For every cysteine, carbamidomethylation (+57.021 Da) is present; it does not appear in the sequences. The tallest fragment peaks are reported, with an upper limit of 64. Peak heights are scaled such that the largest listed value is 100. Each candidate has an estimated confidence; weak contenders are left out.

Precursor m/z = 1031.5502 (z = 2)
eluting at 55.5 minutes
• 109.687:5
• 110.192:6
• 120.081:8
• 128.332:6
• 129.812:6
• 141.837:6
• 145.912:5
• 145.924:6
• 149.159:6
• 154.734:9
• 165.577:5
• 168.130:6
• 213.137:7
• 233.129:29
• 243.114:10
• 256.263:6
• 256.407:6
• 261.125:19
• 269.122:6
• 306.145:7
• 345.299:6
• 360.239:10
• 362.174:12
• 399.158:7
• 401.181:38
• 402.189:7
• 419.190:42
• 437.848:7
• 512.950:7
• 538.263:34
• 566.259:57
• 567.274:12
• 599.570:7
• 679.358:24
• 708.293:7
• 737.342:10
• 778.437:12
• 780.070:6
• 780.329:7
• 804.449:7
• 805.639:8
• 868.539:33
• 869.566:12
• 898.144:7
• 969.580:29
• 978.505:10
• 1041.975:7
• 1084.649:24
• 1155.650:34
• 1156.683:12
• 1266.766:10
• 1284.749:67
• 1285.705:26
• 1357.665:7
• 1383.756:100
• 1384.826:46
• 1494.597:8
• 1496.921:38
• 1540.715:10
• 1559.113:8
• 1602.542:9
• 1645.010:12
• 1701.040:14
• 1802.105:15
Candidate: [Acetyl]-AFTGFIVEADTPGIQIGRK - near certain
Mods: acetylation on the N-terminus | Elemental formula: C94H148N24O28 | Error: -1.8 ppm | Protein: Medium-chain specific acyl-CoA dehydrogenase, mitochondrial (ACADM, P11310) | Location: 218-236 | Organism: Homo sapiens
Annotation: y13 = 1383.756 | b5 = 566.259 | b4 = 419.190 | b4-H2O = 401.181 | y11 = 1155.650 | y8 = 868.539 | a2 = 233.129 | y9 = 969.580 | b6 = 679.358 | b2 = 261.125 | b3 = 362.174 | b2-H2O = 243.114 | y3 = 360.239 | b9 = 978.505 | immonium F = 120.081 | internal FTG = 306.145

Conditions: Taxonomy: Homo sapiens. The protease here was trypsin. Fragmentation type: HCD.